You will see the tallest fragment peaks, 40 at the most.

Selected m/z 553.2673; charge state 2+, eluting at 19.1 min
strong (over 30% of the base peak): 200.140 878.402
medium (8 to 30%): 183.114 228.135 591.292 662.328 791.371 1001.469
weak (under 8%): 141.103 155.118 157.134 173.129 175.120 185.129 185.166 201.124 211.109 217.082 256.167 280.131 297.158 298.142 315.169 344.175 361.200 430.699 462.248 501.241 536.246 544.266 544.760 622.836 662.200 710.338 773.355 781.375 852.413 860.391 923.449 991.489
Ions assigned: 175.120 y1+ +R | 361.200 y2+ +W | 462.248 y3+ +T | 591.292 y4+ +E | 662.328 y5+ +A | 791.371 y6+ +E | 878.402 y7+ +S | 991.489 y8+ +L | 228.135 b2+ +NL | 315.169 b3+ +S | 344.175 y2-NH3+ | 773.355 y6-H2O+ | 860.391 y7-H2O+ | 430.699 y7-H2O++ | 211.109 b2-NH3+ | 297.158 b3-H2O+ | 298.142 b3-NH3+ | 200.140 a2+ | 544.266 precursor-H2O++ | 544.760 precursor-NH3++ | 173.129 internal-LS-CO | 183.114 internal-LS-H2O | 201.124 internal-LS | 217.082 internal-SE
Ranking:
1. NLSEAETWR: confident, 99%
Mods: none
Formula: C47H72N14O17
Precursor error: +0.1 ppm
Matched intensity: 83%
Bond coverage: 8 of 8
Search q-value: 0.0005
Protein match: TATA box-binding protein-associated factor RNA polymerase I subunit A (TAF1A, Q15573)
Organism: Homo sapiens
Precursor neutral mass: 1104.520 Da

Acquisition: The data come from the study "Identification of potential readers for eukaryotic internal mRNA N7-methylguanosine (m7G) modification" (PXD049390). Sample from Homo sapiens. Sample conditions: strain: HepG2; material: cell lysate; extract: biotinylated RNA probe streptavidin pull-down; fraction: gel band 06. Protease for the digest: trypsin. Spectrometer: Orbitrap Fusion Lumos.